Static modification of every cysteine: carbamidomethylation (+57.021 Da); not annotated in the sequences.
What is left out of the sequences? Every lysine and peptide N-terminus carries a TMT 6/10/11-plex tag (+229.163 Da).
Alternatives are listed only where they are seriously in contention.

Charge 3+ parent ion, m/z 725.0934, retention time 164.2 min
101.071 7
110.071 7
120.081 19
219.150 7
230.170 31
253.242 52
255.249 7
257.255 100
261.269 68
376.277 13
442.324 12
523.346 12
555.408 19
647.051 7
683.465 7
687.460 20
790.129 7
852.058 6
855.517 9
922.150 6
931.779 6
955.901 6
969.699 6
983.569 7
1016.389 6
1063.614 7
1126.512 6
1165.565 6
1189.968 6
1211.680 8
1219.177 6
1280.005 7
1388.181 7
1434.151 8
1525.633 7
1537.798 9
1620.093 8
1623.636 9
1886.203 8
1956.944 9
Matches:
- VILQGDQVEFQPTLK (high, 99%)
Modified residues: only the fixed ones
Chemical formula: C94[13C]8H167N21[15N]2O28
Theoretical neutral mass: 2172.2560 Da
Error: +1.1 ppm
Share of listed intensity explained: 27%
Bonds covered: 8 of 14
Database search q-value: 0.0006
Precursor neutral mass: 2172.258 Da
Residues whose order the peaks leave open: V1-I2, G5-D6, V8-E9, F10-Q11, P12-L14
Assignments:
101.071 7 immonium Q
110.071 7 ?
120.081 19 immonium F
219.150 7 ?
230.170 31 tag ion
253.242 52 ?
255.249 7 ?
257.255 100 ?
261.269 68 ?
376.277 13 y1
442.324 12 b2
523.346 12 ?
555.408 19 b3
647.051 7 ?
683.465 7 b4
687.460 20 y4
790.129 7 ?
852.058 6 ?
855.517 9 b6
922.150 6 ?
931.779 6 ?
955.901 6 ?
969.699 6 ?
983.569 7 b7
1016.389 6 ?
1063.614 7 ?
1126.512 6 ?
1165.565 6 ?
1189.968 6 ?
1211.680 8 b9
1219.177 6 ?
1280.005 7 ?
1388.181 7 ?
1434.151 8 ?
1525.633 7 ?
1537.798 9 ?
1620.093 8 ?
1623.636 9 ?
1886.203 8 ?
1956.944 9 ?

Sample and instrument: This sample is of Mytilus galloprovincialis origin. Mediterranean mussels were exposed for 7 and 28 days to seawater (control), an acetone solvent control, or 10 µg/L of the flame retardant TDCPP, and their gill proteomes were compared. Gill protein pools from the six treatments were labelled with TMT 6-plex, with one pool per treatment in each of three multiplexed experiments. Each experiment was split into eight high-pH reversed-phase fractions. The peptides result from digestion with trypsin. Which instrument? LTQ Orbitrap Elite.